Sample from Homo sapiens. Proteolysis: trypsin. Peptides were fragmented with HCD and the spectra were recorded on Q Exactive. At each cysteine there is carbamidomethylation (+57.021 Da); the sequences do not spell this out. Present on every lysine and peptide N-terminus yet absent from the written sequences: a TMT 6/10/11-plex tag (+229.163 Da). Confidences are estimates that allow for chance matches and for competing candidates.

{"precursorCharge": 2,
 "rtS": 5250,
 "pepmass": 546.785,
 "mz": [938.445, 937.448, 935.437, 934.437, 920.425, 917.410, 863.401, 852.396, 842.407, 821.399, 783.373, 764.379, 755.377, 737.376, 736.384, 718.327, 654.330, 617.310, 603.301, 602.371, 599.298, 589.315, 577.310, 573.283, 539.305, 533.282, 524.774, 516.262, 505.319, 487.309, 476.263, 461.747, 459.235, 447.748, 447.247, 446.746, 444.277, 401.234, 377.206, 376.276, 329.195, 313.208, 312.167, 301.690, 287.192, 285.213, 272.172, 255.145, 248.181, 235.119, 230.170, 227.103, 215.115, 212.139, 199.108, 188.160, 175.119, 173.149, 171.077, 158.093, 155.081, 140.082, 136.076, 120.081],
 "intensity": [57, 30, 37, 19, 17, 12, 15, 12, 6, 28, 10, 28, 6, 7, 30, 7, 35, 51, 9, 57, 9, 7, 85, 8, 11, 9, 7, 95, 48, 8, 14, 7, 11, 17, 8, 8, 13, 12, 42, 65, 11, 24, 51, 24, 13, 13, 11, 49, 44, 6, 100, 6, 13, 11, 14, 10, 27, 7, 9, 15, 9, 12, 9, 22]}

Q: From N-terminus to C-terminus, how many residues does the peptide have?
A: A total of 8 residues.

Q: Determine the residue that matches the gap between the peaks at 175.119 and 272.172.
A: That is a gap of 97.053, so it matches proline (P) (residue mass 97.053).

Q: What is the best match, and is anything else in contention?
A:
* GNDTFGPR (99%)

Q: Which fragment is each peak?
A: 120.08 is imm. F, 158.09 is y1-NH3, 175.12 is y1, 230.17 is intact tag, 255.15 is y2-NH3, 272.17 is y2, 287.19 is b1, 312.17 is y3-NH3, 329.20 is y3, 401.23 is b2, 459.24 is y4-NH3, 476.26 is y4, 516.26 is b3, 577.31 is y5, 589.32 is a4, 599.30 is b4-H2O, 617.31 is b4, 736.38 is a5, 764.38 is b5, 821.40 is b6

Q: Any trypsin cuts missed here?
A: None were missed.

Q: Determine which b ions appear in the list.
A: b1, b2, b3, b4, b5 and b6.

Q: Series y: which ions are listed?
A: y1, y2, y3, y4 and y5.

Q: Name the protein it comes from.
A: A-kinase anchor protein 8-like (AKAP8L, Q9ULX6), residues 172 to 179.